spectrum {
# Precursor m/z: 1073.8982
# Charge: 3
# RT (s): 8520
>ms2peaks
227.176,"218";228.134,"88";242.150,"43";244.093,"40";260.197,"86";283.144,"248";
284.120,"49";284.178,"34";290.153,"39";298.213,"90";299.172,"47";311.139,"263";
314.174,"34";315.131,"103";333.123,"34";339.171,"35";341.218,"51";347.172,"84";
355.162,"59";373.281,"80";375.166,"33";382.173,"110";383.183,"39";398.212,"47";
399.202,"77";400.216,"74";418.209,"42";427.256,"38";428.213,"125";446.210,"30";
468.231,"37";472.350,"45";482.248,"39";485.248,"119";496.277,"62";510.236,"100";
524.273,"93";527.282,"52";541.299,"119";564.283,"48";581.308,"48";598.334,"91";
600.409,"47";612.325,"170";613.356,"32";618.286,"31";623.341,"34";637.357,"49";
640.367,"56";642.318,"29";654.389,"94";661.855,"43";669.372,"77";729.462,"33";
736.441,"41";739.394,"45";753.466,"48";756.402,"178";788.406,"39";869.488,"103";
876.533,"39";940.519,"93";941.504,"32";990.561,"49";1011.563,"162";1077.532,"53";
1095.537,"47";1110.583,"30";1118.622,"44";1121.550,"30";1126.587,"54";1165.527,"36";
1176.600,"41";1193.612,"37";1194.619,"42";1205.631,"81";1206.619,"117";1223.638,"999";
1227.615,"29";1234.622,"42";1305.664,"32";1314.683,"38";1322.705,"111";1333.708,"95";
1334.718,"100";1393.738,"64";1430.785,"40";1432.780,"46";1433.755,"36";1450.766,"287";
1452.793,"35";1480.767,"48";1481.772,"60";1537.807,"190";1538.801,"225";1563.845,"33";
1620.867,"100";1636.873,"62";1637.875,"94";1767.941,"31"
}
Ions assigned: 398.212 = y3, 485.248 = y4, 598.334 = y5, 669.372 = y6, 756.402 = y7, 869.488 = y8, 940.519 = y9, 1011.563 = y10, 1126.587 = y11, 1223.638 = y12, 612.325 = y12^2, 1322.705 = y13, 661.855 = y13^2, 1393.738 = y14, 1450.766 = y15, 1563.845 = y16, 1620.867 = y17, 1767.941 = y18, 1176.600 = y24^2, 227.176 = b2, 298.213 = b3, 427.256 = b4, 541.299 = b5, 654.389 = b6, 1110.583 = b11, 1452.793 = b14, 581.308 = y5-NH3, 1205.631 = y12-H2O, 1206.619 = y12-NH3, 1305.664 = y13-NH3, 1432.780 = y15-H2O, 1433.755 = y15-NH3, 524.273 = b5-NH3, 637.357 = b6-NH3, 1193.612 = b12-H2O, 1194.619 = b12-NH3, 228.134 = int(NL), 242.150 = int(LQ), 244.093 = int(EN), 299.172 = int(GIGA), 314.174 = int(IAE), 315.131 = int(AEN), 333.123 = int(QM(+15.99)G), 341.218 = int(IGAV), 355.162 = int(PDAA), 428.213 = int(IAEN), 446.210 = int(LQM(+15.99)G)
Proposed sequence: IIAENLVDNGATLQM(+15.99)GIGAVPDAALSALSNHK - 99%
Molecular formula: C138H231N39O47S; Explained intensity: 57%; Bonds covered: 23 of 31; Neutral mass: 3218.673 Da; Stretches of unproven order: V7-D8, N9-A11, T12-Q14, N30-K32

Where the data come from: The study's record names Caenorhabditis elegans and Homo sapiens. The peptides result from digestion with trypsin. The instrument was Q Exactive HF, and the fragmentation method was HCD.